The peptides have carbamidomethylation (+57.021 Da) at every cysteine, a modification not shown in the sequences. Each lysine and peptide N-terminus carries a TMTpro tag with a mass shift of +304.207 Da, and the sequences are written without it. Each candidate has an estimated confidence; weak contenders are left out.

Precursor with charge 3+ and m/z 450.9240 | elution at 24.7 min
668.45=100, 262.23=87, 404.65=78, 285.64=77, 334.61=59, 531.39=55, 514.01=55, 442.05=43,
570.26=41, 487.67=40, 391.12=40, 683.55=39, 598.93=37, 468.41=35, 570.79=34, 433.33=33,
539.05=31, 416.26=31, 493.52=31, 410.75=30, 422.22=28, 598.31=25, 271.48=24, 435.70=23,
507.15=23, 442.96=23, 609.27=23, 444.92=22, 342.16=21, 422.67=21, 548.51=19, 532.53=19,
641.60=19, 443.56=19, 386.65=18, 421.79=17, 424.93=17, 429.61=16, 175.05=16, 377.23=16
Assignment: QHIHDGALR
How sure: 99%
Modifications: only the fixed ones
Monoisotopic mass: 1349.7489 Da
Error: +1.0 ppm
Bonds covered: 5 of 8
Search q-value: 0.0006
Protein's organism: Mus musculus
Neutral mass: 1349.750 Da
Residues the ladder does not order: G6-R9
Fragment matches:
668.45=100 <y6>, 262.23=87 <?>, 404.65=78 <?>, 285.64=77 <?>, 334.61=59 <y6²⁺>, 531.39=55 <y5>, 514.01=55 <?>, 442.05=43 <?>,
570.26=41 <?>, 487.67=40 <?>, 391.12=40 <y7²⁺>, 683.55=39 <b3>, 598.93=37 <?>, 468.41=35 <b5²⁺>, 570.79=34 <?>, 433.33=33 <b1>,
539.05=31 <?>, 416.26=31 <y4>, 493.52=31 <?>, 410.75=30 <b4²⁺>, 422.22=28 <?>, 598.31=25 <?>, 271.48=24 <?>, 435.70=23 <?>,
507.15=23 <?>, 442.96=23 <?>, 609.27=23 <?>, 444.92=22 <?>, 342.16=21 <?>, 422.67=21 <?>, 548.51=19 <?>, 532.53=19 <?>,
641.60=19 <?>, 443.56=19 <?>, 386.65=18 <?>, 421.79=17 <?>, 424.93=17 <?>, 429.61=16 <?>, 175.05=16 <?>, 377.23=16 <?>

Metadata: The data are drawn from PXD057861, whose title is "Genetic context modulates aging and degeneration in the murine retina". Sample: Mus musculus. Sample conditions: material: retina; mixed conditions: nine mouse strains at 4, 12 and 18 months, both sexes, plus pooled carrier channel. Digestion: trypsin. Acquisition details: instrument Orbitrap Eclipse, fragmentation CID. Fragment masses are of low resolution, good to about 0.5 m/z.